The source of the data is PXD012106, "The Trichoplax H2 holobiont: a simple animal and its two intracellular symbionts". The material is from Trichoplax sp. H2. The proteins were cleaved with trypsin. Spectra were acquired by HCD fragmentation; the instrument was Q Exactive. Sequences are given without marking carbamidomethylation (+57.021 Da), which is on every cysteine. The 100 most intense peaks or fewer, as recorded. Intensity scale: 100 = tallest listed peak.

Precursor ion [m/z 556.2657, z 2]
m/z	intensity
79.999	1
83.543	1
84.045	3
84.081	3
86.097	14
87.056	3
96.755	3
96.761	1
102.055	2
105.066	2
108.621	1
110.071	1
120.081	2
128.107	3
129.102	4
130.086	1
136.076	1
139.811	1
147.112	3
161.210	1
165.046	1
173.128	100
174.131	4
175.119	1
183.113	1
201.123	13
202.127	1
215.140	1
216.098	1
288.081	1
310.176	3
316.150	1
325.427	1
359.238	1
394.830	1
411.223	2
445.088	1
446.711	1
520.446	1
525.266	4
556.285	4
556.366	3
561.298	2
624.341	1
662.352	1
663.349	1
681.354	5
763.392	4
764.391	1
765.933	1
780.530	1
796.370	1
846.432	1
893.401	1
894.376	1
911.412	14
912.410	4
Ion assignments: y1 at 147.11 | y2 at 310.18 | y3 at 411.22 | y4 at 525.27 | y6 at 681.35 | y8 at 911.41 | b2 at 201.12 | b3 at 316.15 | y1-H2O at 129.10 | y1-NH3 at 130.09 | y8-H2O at 893.40 | y8-NH3 at 894.38 | b2-H2O at 183.11 | a2 at 173.13 | int. NT at 216.10 | int. DDG at 288.08 | Imm-K-NH3 at 84.08 | Imm-L/I at 86.10 | Imm-N at 87.06 | Imm-Y at 136.08 | a2 M+1 at 174.13 | b2 M+1 at 202.13 | y8 M+1 at 912.41
Best candidate: SIDDGVNTYK
P(correct): 0.99
PTMs: none
Formula: C47H74N12O19
Theoretical neutral mass: 1110.5193 Da
Precursor mass error: -2.2 ppm
Explained intensity: 79%
Bond coverage: 7 of 9
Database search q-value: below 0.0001
From protein: T-complex protein 1 subunit theta (TRIADDRAFT_25783, B3RYD2)
Location: 391-400
Measured neutral mass: 1110.517 Da
Residues the ladder does not order: S1-I2, G5-V6